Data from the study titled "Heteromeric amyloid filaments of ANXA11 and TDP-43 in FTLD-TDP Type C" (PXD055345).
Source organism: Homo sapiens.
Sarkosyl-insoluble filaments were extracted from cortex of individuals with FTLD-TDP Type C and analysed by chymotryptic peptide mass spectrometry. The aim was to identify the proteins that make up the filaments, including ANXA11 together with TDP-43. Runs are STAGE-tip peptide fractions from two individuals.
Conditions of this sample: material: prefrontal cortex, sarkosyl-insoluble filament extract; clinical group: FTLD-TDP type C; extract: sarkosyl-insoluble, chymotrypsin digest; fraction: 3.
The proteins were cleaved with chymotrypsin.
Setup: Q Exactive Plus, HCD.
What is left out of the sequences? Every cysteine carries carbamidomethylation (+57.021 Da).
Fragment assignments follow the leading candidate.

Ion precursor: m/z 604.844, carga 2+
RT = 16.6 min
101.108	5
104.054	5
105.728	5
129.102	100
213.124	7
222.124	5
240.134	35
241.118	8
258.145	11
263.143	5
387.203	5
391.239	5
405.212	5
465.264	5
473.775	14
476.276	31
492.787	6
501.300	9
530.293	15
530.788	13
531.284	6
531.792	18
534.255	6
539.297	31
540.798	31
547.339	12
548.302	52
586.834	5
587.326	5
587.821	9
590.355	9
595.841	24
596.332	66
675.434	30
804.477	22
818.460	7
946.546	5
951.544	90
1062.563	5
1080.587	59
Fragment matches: a1 101.108, M immonium 104.054, b2-H2O 240.134, b2-NH3 241.118, b2 258.145, y2 263.143, b3-H2O 387.203, y3 391.239, b3 405.212, b7-NH3²⁺ 465.264, b7²⁺ 473.775, y7²⁺ 476.276, b8-H2O²⁺ 530.293, b8-NH3²⁺ 530.788, y8-H2O²⁺ 531.792, b4 534.255, b8²⁺ 539.297, y8²⁺ 540.798, y4 547.339, p-H2O²⁺ 595.841, p-NH3²⁺ 596.332, y5 675.434, y6 804.477, b6 818.460, b7 946.546, y7 951.544, y8 1080.587
Rank 1: KEFEKRKML - confident
Mods: none; Formula: C54H93N15O14S; Calculated mass: 1207.6747 Da; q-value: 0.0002; Source protein: Succinate--CoA ligase [ADP/GDP-forming] subunit alpha, mitochondrial (SUCLG1, P53597); Observed mass: 1207.673 Da; Stretches of unproven order: none